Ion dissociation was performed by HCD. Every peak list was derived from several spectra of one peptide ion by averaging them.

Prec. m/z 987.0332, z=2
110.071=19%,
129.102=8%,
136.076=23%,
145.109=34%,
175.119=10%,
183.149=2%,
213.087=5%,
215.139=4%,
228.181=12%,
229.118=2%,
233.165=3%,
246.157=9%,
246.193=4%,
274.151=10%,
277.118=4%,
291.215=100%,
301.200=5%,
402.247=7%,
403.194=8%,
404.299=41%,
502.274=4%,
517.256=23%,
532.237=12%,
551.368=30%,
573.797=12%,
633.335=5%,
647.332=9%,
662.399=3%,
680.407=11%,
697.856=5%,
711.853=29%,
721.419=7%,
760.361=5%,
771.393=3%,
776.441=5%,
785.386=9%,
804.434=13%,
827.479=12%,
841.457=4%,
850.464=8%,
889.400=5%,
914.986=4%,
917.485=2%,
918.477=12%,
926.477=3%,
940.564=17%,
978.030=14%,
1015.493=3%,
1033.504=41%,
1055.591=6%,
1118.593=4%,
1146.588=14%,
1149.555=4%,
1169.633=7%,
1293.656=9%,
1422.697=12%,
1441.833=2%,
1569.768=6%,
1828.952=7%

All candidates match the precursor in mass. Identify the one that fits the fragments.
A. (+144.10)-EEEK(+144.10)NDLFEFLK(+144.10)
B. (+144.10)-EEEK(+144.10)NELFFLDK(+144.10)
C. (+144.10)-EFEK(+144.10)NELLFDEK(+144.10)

Answer: A

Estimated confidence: 0.99
Fragment matches:
291.215	y1
1033.504	b6
404.299	y2
145.109	intact tag
551.368	y3
711.853	b9++
517.256	b6++
940.564	y6
978.030	precursor-H2O++
1146.588	b7
804.434	b4
532.237	b3
918.477	b5
1422.697	b9
573.797	b7++
827.479	y5
680.407	y4
274.151	b1
785.386	b10++
647.332	b8++
1293.656	b8
246.157	a1
403.194	b2
850.464	y11++
1169.633	y8
721.419	y9++
402.247	int(EK(+144.10))
1055.591	y7
1569.768	b10
776.441	a4
502.274	int(K(+144.10)ND)
1118.593	a7
841.457	y11-H2O++
277.118	int(FE)
662.399	y4-H2O
1015.493	b6-H2O
1441.833	y9
229.118	int(DL)